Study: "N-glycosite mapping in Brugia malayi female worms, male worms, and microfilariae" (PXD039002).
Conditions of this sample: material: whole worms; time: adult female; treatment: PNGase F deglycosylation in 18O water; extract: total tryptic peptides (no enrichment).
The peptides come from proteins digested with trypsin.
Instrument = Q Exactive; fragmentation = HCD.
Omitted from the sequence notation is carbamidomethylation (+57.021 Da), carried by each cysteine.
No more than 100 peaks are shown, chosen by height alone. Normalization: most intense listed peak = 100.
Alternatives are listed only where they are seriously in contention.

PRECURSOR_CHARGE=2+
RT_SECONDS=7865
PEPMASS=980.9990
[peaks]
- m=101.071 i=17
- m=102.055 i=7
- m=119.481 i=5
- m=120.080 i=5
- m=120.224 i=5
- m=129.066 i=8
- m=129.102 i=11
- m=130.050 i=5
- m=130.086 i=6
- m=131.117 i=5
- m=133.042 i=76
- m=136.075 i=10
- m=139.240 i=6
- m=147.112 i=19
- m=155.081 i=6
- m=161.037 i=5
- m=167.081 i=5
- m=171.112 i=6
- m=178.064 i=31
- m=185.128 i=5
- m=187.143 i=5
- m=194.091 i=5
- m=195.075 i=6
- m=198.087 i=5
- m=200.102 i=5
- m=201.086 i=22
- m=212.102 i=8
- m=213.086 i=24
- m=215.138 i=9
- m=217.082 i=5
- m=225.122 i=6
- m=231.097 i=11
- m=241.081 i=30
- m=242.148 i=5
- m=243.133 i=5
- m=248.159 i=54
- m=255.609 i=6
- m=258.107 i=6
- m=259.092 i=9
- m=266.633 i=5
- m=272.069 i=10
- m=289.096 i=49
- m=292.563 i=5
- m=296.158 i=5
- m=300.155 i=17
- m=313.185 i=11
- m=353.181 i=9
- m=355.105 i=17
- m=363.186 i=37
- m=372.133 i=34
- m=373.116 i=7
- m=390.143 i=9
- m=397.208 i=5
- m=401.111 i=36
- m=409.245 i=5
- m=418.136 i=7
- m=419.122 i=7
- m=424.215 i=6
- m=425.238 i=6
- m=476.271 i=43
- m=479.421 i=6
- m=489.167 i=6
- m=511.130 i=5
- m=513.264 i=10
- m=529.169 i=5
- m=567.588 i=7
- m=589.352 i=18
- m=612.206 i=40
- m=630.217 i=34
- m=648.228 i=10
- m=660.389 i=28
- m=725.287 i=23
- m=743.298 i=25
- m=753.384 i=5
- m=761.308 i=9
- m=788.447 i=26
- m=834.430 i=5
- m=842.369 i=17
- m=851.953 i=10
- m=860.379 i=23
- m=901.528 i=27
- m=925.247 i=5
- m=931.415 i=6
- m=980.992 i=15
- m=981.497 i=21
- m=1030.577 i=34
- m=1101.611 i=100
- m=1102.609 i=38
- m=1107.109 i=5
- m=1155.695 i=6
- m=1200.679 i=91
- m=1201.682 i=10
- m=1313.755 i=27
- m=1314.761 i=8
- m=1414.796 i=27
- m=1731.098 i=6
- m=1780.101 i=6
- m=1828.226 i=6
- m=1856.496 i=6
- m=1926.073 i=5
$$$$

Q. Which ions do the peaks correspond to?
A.
* 147.112 = y(1)
* 248.159 = y(2)
* 363.186 = y(3)
* 476.271 = y(4)
* 589.352 = y(5)
* 660.389 = y(6)
* 788.447 = y(7)
* 901.528 = y(8)
* 1030.577 = y(9)
* 1101.611 = y(10)
* 1200.679 = y(11)
* 1313.755 = y(12)
* 851.953 = y(15)^2
* 259.092 = b(2)
* 419.122 = b(3)
* 648.228 = b(5)
* 761.308 = b(6)
* 860.379 = b(7)
* 931.415 = b(8)
* 129.102 = y(1)-H2O
* 130.086 = y(1)-NH3
* 241.081 = b(2)-H2O
* 401.111 = b(3)-H2O
* 529.169 = b(4)-H2O
* 630.217 = b(5)-H2O
* 743.298 = b(6)-H2O
* 842.369 = b(7)-H2O
* 102.055 = a(1)
* 231.097 = a(2)
* 980.992 = p^2
* 171.112 = int VA
* 185.128 = int AL
* 187.143 = int TL-CO
* 200.102 = int QA
* 201.086 = int AE
* 215.138 = int TL
* 217.082 = int DT
* 225.122 = int EL-H2O
* 242.148 = int LQ
* 243.133 = int EL
* 289.096 = int CQ
* 300.155 = int VAE
* 313.185 = int LQA
* 372.133 = int CQT-H2O
* 390.143 = int CQT
* 418.136 = int ECQ
* 101.071 = immonium Q
* 133.042 = immonium C(cam)
* 981.497 = p^2 13C
* 1102.609 = y(10) 13C
* 1201.682 = y(11) 13C
* 1314.761 = y(12) 13C

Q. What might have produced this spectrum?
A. EECQTLVAELQALLDTK (confidence 99%)